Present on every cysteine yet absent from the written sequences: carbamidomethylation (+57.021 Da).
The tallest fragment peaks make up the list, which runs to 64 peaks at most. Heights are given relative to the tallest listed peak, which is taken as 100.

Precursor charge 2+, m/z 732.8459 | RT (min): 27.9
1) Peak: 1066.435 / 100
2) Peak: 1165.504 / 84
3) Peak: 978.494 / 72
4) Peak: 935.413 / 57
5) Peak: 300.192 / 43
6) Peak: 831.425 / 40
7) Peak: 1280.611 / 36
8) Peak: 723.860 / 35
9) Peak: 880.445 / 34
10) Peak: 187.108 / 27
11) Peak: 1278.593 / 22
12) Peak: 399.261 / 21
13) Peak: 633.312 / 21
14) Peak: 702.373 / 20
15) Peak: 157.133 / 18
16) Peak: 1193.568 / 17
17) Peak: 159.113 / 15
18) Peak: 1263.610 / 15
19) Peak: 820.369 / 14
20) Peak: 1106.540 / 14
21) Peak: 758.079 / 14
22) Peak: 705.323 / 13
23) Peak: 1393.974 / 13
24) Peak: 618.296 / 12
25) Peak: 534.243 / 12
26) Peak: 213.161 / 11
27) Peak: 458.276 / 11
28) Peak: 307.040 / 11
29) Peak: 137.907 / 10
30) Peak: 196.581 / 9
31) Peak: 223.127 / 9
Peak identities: 618.296 = y_5 | 705.323 = y_6 | 820.369 = y_7 | 1066.435 = y_9 | 1165.504 = y_10 | 1278.593 = y_11 | 187.108 = b_2 | 300.192 = b_3 | 399.261 = b_4 | 159.113 = a_2 | 213.161 = internal VI
Putative IDs: {"SVIVMDDSSCPVR": "confident, 99%"}
Formula: C59H101N17O22S2 | Mass error: +1.6 ppm | Share of listed intensity explained: 44% | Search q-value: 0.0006 | Species: Ferrimicrobium acidiphilum | Precursor neutral mass: 1463.677 Da | Termini: one end was not made by the enzyme | Order not fixed by the main ion series: S1-V2, M5-D6, S9-R13

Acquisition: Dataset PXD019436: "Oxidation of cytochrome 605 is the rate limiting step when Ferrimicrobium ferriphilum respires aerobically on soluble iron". Taxonomy: Ferrimicrobium acidiphilum DSM 19497. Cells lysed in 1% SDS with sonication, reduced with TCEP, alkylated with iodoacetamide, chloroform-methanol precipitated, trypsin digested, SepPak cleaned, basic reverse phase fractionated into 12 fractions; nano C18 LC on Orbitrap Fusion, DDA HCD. Experimental condition: strain: DSM 19497; material: cells. Digestion protease: trypsin. Setup: Orbitrap Fusion, HCD.